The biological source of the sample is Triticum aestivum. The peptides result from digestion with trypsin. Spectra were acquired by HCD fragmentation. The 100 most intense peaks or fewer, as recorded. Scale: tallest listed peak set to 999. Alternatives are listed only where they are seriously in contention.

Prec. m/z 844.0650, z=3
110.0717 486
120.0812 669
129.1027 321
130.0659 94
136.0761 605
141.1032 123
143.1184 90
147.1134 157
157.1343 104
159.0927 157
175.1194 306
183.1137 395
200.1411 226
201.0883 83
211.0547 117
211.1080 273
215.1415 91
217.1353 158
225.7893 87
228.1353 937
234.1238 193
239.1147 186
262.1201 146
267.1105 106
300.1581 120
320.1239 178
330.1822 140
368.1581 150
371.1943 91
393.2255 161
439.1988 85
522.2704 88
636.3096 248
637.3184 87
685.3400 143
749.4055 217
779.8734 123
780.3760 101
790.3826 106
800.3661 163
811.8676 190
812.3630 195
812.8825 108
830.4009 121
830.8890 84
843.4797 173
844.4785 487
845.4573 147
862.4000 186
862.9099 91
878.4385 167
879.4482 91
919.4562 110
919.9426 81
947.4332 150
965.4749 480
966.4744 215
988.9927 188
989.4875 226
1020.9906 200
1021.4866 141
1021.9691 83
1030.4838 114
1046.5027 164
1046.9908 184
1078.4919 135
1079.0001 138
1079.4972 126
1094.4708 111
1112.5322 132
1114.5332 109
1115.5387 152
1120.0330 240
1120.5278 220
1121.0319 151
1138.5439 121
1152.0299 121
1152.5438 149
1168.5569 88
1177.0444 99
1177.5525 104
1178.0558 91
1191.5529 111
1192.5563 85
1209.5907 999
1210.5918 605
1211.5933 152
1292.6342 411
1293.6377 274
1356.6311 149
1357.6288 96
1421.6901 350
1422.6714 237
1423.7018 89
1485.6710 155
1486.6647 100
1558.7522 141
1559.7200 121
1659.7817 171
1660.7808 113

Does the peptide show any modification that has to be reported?
Yes, as follows: oxidation on M11.

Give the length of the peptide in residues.
The peptide has 21 residues.

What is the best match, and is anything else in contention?
INFDGFITHEM[Oxidation]PFSEINEAFR [firm, 99%]

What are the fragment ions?
175.1194: y1 | 393.2255: y3 | 522.2704: y4 | 636.3096: y5 | 749.4055: y6 | 878.4385: y7 | 965.4749: y8 | 1112.5322: y9 | 1209.5907: y10 | 1356.6311: y11 | 1485.6710: y12 | 811.8676: y13(2+) | 862.4000: y14(2+) | 1020.9906: y17(2+) | 1078.4919: y18(2+) | 1152.0299: y19(2+) | 228.1353: b2 | 1292.6342: y11-CH4SO | 779.8734: y13-CH4SO(2+) | 1659.7817: y14-CH4SO | 1046.5027: y18-CH4SO(2+) | 1120.0330: y19-CH4SO(2+) | 211.1080: b2-NH3 | 790.3826: b7-NH3 | 200.1411: a2 | 201.0883: int(EA) | 215.1415: int(IT) | 234.1238: int(NF-CO) | 239.1147: int(TH) | 262.1201: int(NF) | 267.1105: int(HE) | 320.1239: int(FDG) | 368.1581: int(THE) | 110.0717: H immonium | 120.0812: F immonium | 637.3184: y5+i | 780.3760: y13-CH4SO(2+)+i | 812.3630: y13(2+)+i | 879.4482: y7+i | 966.4744: y8+i | 1021.4866: y17(2+)+i | 1079.0001: y18(2+)+i | 1079.4972: y18(2+)+2i | 1120.5278: y19-CH4SO(2+)+i | 1121.0319: y19-CH4SO(2+)+2i | 1210.5918: y10+i | 1211.5933: y10+2i | 1293.6377: y11-CH4SO+i | 1357.6288: y11+i | 1486.6647: y12+i | 1660.7808: y14-CH4SO+i

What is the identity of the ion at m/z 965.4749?
Identity of m/z 965.4749: y8 - the last 8 residues (SEINEAFR), charge 1+.